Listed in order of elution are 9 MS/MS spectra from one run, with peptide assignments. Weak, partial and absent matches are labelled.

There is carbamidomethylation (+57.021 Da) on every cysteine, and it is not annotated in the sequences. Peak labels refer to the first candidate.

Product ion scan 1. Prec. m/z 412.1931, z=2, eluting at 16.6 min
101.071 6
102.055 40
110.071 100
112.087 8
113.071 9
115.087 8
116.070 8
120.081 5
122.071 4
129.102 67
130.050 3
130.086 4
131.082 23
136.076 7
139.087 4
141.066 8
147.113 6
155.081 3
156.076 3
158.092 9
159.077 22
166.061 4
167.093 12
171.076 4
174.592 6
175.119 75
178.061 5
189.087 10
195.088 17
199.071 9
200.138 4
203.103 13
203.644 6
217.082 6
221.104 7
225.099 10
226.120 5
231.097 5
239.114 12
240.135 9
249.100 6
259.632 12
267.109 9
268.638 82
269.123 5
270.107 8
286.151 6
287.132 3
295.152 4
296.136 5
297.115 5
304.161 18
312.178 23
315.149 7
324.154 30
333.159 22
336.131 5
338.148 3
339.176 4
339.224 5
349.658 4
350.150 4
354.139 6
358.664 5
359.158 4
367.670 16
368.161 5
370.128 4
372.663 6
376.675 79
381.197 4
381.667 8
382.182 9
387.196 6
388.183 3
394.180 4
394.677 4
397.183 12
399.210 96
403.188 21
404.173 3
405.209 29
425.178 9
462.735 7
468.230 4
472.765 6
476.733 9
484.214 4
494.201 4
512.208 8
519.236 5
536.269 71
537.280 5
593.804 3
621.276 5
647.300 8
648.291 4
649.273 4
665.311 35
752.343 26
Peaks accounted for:
175.12  y1 +R
312.18  y2 +H
399.21  y3 +S
536.27  y4 +H
268.64  y4++
665.31  y5 +E
333.16  y5++
752.34  y6 +S
376.68  y6++
159.08  b2 +AS
425.18  b4 +EH
512.21  b5 +S
649.27  b6 +H
158.09  y1-NH3
295.15  y2-NH3
381.20  y3-H2O
382.18  y3-NH3
259.63  y4-H2O++
647.30  y5-H2O
648.29  y5-NH3
324.15  y5-H2O++
367.67  y6-H2O++
368.16  y6-NH3++
141.07  b2-H2O
270.11  b3-H2O
494.20  b5-H2O
131.08  a2
397.18  a4
484.21  a5
621.28  a6
403.19  parent-H2O++
189.09  internal SE-CO
199.07  internal SE-H2O
217.08  internal SE
225.10  internal HS
239.11  internal EH-CO
249.10  internal EH-H2O
267.11  internal EH
336.13  internal SEH-H2O
354.14  internal SEH
102.06  E immonium
110.07  H immonium
112.09  R-NH3 immonium
Best hit: ASEHSHR (firm, 99%)
Molecular formula: C32H50N14O12 | Bonds covered: 6 of 6 | Peptide ends: one end was not made by the enzyme

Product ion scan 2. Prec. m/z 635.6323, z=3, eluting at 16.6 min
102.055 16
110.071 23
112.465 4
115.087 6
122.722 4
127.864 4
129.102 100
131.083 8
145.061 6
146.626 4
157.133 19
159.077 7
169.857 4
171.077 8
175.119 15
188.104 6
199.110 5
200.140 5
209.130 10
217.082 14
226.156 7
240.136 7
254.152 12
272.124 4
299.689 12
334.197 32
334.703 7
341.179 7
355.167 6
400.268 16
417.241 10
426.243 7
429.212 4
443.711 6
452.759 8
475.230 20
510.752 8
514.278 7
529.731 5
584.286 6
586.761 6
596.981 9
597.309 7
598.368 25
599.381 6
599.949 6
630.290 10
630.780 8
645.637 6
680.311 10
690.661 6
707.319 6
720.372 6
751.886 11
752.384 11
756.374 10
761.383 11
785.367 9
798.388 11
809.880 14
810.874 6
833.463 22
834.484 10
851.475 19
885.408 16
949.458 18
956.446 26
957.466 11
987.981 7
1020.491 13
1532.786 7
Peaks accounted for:
175.12  y1 +R
400.27  y3 +PK
598.37  y5 +PT
299.69  y5++
949.46  y8 +PSS[Phospho]
475.23  y8++
1020.49  y9 +A
510.75  y9++
159.08  b2 +SA
756.37  b8
885.41  b9 +E
956.45  b10 +A
334.20  y6-H3PO4++
851.48  y8-H3PO4
426.24  y8-H3PO4++
131.08  a2
102.06  E immonium
Best hit: SAKPNNSGEAPSS[Phospho]PTPKR (good, 90%)
Molecular formula: C75H126N25O31P | Bonds covered: 7 of 17 | Peptide ends: one end was not made by the enzyme

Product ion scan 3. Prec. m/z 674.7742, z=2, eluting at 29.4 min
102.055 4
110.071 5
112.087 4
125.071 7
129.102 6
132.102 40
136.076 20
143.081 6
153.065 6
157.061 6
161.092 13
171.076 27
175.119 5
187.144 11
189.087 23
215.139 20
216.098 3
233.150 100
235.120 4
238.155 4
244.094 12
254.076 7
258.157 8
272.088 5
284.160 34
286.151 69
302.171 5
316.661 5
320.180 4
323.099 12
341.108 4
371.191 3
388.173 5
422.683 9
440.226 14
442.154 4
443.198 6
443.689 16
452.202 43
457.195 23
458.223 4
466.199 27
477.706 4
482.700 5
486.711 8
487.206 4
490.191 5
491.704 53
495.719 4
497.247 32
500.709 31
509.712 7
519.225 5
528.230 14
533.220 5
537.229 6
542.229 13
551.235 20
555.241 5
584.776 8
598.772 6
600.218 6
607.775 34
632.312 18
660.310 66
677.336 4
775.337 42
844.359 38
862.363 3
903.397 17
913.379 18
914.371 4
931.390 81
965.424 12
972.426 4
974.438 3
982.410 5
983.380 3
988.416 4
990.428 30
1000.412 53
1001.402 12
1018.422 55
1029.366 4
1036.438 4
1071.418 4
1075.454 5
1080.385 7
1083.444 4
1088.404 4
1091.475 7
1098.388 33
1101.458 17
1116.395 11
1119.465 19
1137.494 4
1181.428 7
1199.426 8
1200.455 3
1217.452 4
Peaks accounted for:
132.10  y1 +L
233.15  y2 +T
320.18  y3 +S
286.15  b2 +RE
440.23  b4 +PG
497.25  b5 +G
660.31  b6 +Y
775.34  b7 +D
388.17  b7++
1029.37  b9 +S[Phospho]S
1116.40  b10 +S
1217.45  b11 +T
215.14  y2-H2O
302.17  y3-H2O
965.42  y10-H3PO4
844.36  b8-H3PO4
422.68  b8-H3PO4++
931.39  b9-H3PO4
466.20  b9-H3PO4++
1018.42  b10-H3PO4
1098.39  b10-H2O
509.71  b10-H3PO4++
1119.47  b11-H3PO4
1199.43  b11-H2O
600.22  b11-H2O++
258.16  a2
632.31  a6
1088.40  a10
161.09  internal ST-CO
171.08  internal ST-H2O
189.09  internal ST
490.19  internal PGGYD
102.06  E immonium
112.09  R-NH3 immonium
136.08  Y immonium
Best hit: REPGGYDS[Phospho]SSTL (fair, 80%); REPGGYDSS[Phospho]STL (speculative, 20%)
Same sequence; the site is what is uncertain.

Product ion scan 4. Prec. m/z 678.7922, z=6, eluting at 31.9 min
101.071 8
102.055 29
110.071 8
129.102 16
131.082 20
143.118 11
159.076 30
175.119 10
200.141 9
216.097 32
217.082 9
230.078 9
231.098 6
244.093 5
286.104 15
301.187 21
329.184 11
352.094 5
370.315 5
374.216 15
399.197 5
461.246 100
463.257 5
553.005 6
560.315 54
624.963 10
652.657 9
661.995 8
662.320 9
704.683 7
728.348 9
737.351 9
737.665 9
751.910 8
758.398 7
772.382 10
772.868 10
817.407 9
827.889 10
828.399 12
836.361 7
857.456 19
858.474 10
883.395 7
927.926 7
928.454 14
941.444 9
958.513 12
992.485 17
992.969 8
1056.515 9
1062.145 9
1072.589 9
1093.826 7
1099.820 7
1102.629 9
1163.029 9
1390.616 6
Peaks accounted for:
175.12  y1 +R
374.22  y3 +AQ
461.25  y4 +S
560.32  y5 +V
159.08  b2 +TG
216.10  b3 +G
329.18  b4 +I
772.38  b15++
857.46  y8-H3PO4
827.89  b17-NH3++
927.93  b20-H3PO4++
131.08  a2
301.19  a4
217.08  internal DT
230.08  internal DN
231.10  internal TE
244.09  internal EN
101.07  Q immonium
102.06  E immonium
110.07  H immonium
Best hit: TGGIGDSRPPSFHPHAGGGS[Phospho]QENLDNDTETDS[Phospho]LVSAQR via the M+1 peak (speculative, 30%); TGGIGDSRPPSFHPHAGGGSQENLDNDT[Phospho]ETDS[Phospho]LVSAQR via the M+1 peak (speculative, 15%); TGGIGDS[Phospho]RPPSFHPHAGGGSQENLDNDTETDS[Phospho]LVSAQR via the M+1 peak (speculative, 10%); TGGIGDSRPPSFHPHAGGGSQENLDNDTET[Phospho]DS[Phospho]LVSAQR via the M+1 peak (speculative, 10%)
Same sequence; the site is what is uncertain.

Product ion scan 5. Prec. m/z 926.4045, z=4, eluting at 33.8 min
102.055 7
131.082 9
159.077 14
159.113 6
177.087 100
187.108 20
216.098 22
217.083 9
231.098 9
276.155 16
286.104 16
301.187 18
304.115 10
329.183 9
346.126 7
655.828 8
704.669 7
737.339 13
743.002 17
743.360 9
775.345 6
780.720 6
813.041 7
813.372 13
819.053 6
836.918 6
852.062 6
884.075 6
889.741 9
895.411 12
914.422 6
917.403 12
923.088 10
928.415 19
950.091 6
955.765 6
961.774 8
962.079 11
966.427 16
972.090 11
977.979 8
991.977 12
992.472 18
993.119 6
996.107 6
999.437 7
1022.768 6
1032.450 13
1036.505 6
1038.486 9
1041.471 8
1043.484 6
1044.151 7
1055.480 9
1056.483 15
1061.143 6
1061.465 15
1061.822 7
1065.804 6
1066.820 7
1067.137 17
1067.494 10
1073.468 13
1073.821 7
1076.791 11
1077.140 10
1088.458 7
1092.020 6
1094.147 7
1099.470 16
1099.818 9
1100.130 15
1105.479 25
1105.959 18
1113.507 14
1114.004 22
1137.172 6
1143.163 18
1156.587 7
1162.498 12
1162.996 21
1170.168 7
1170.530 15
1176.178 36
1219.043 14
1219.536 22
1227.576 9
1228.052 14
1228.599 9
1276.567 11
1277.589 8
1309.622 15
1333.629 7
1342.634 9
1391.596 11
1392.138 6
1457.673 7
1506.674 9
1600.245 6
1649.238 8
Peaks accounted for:
177.09  y2 +SA
276.16  y3 +V
159.08  b2 +TG
216.10  b3 +G
329.18  b4 +I
1309.62  b13
1105.48  b22++
1162.50  b23++ +N
775.35  b23+++
1219.04  b24++ +L
813.04  b24+++
1276.57  b25++ +D
1143.16  b33+++
1176.18  b34+++ +V
991.98  b21-H3PO4++
1032.45  b21-NH3++
1056.48  b22-H3PO4++
1113.51  b23-H3PO4++
1227.58  b25-H3PO4++
131.08  a2
301.19  a4
286.10  internal TDS-H2O
304.12  internal TDS
346.13  internal DTE
102.06  E immonium
813.37  b24+++ isotope
992.47  b21-H3PO4++ isotope
1114.00  b23-H3PO4++ isotope
1163.00  b23++ isotope
1219.54  b24++ isotope
Best hit: TGGIGDSRPPSFHPHAGGGS[Phospho]QENLDNDTETDSLVSA (good, 85%)
Molecular formula: C149H229N46O63P | Bonds covered: 10 of 35 | Peptide ends: one end was not made by the enzyme

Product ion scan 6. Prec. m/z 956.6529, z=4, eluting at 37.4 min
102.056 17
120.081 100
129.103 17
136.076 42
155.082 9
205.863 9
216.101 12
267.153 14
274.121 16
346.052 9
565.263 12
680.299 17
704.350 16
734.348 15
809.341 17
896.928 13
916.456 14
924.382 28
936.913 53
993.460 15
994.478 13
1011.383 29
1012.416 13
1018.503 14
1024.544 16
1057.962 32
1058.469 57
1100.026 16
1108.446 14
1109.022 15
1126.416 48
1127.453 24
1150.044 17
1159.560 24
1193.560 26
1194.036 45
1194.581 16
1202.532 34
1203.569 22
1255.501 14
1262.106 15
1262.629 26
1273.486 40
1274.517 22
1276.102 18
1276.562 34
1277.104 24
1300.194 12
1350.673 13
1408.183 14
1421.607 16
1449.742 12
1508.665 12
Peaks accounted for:
565.26  y5
809.34  y7 +ED
1011.38  y9 +SD
1126.42  y10 +D
1273.49  y11 +F
936.91  b17++
993.46  b18++ +L
1057.96  b19++ +E
1202.53  b22++ +TTS
1276.56  b12-NH3
1194.04  b22-NH3++
155.08  internal PG
102.06  E immonium
120.08  F immonium
136.08  Y immonium
1058.47  b19++ isotope
Best hit: RREPGGYDSSSTLM[Dioxidation]SSELETTSFFDSDEDDSTSR (speculative, 35%)

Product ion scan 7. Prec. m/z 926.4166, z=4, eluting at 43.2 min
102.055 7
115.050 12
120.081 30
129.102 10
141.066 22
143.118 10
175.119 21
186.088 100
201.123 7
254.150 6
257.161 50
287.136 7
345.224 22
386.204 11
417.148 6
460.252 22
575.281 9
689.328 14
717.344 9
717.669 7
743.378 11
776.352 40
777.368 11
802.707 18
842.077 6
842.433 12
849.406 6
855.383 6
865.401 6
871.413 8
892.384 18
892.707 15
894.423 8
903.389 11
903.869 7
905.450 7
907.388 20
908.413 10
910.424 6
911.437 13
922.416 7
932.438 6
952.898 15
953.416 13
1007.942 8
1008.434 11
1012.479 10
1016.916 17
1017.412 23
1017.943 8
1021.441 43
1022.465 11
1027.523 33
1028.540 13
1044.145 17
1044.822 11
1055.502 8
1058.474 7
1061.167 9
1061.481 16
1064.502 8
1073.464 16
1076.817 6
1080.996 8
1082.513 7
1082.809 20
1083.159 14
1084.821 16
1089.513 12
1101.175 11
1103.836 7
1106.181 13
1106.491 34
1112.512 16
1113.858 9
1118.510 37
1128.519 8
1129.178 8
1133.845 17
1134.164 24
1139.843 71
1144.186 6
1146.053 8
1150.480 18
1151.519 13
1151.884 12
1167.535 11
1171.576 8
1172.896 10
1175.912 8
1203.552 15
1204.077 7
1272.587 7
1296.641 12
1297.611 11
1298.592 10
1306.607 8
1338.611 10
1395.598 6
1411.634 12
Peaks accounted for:
175.12  y1 +R
345.22  y3 +AV
460.25  y4 +D
575.28  y5 +D
689.33  y6 +N
115.05  b2 +GG
186.09  b3 +A
257.16  y2-NH3
102.06  E immonium
120.08  F immonium
Best hit: GGAVAADGRIEPGDMLLQVNDMNFENMS[Phospho]NDDAVR via the M+1 peak (tentative, 45%); GGAVAADGRIEPGDMLLQVNDMN[Deamidated]FENMS[Phospho]NDDAVR (speculative, 5%)
A deamidated peptide is hard to tell from a heavier isotope of the unmodified one.

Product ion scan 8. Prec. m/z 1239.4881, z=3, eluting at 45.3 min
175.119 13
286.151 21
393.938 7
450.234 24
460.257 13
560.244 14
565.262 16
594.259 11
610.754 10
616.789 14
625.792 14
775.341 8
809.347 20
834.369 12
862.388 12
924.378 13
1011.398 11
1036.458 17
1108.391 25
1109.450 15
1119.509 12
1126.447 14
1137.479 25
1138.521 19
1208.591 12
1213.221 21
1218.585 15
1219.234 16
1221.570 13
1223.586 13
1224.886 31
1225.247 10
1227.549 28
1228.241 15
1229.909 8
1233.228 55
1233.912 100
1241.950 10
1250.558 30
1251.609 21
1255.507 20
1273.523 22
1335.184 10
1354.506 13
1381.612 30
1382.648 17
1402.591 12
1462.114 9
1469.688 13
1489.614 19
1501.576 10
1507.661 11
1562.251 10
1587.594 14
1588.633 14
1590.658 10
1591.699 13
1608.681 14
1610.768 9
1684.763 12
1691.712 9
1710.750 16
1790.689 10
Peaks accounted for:
175.12  y1 +R
450.23  y4 +STS
565.26  y5 +D
1011.40  y9
286.15  b2 +RE
775.34  b7
1137.48  b11
1250.56  b12 +L
625.79  b12++
1381.61  b13 +M
1108.39  y10-H2O
560.24  b11-H2O++
616.79  b12-H2O++
Best hit: REPGGYDSSSTLMSSELETTS[Phospho]FFDSDEDDSTSR via the M+1 peak (speculative, 25%); REPGGYDSSSTLMSSELETT[Phospho]SFFDSDEDDSTSR via the M+1 peak (speculative, 20%); REPGGYDSSSTLMSSELET[Phospho]TSFFDSDEDDSTSR via the M+1 peak (speculative, 20%); REPGGYDSSSTLMSS[Phospho]ELETTSFFDSDEDDSTSR via the M+1 peak (speculative, 15%)
Same sequence; the site is what is uncertain.

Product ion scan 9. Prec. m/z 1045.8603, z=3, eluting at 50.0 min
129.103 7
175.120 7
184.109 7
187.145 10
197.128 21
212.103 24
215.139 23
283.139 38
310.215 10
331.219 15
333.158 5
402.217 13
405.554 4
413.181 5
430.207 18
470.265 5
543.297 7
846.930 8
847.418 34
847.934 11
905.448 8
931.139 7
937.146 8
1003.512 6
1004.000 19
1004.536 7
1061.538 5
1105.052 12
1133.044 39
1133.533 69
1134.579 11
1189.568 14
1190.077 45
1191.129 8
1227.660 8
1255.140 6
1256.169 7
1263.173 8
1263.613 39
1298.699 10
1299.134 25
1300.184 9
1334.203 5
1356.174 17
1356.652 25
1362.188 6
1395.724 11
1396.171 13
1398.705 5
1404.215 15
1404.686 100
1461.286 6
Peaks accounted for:
175.12  y1 +R
331.22  y2 +R
847.42  y13++
1004.00  y16++ +VVD
1133.53  y19++ +GSD
1190.08  y20++ +I
1263.61  y21++ +F
1299.13  y22++ +A
1356.17  y23++ +N
1404.69  y24++ +P
215.14  b2 +IT
1396.17  y24-NH3++
197.13  b2-H2O
310.22  b3-H2O
187.15  a2
184.11  internal PN-CO
212.10  internal PN
283.14  internal PNA
333.16  internal NAF
430.21  internal PNAF
543.30  internal PNAFI
Best hit: ITIPNAFIGSDVVDWLYHN[Deamidated]VEGFTDRR (fair, 75%)

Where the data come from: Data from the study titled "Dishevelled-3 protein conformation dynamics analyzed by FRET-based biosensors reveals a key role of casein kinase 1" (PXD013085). Sample organism: Homo sapiens. The study examines how casein kinase 1 epsilon (CK1ε) controls the conformation of Dishevelled-3 (DVL3) in the Wnt pathway. For mass spectrometry, FLAG-DVL3 was overexpressed in HEK293 cells with or without the studied kinase, immunoprecipitated and gel-separated, and the DVL3 band was analysed for protein identification and phosphosites. Sample conditions: strain: HEK293; material: immunoprecipitated FLAG-DVL3 gel band from cells; genotype: FLAG-DVL3 overexpression; extract: TiO2 phosphopeptide enrichment; method: nanoLC-MS/MS DDA HCD, 65 min gradient. Protease: trypsin. Spectra were acquired by HCD fragmentation.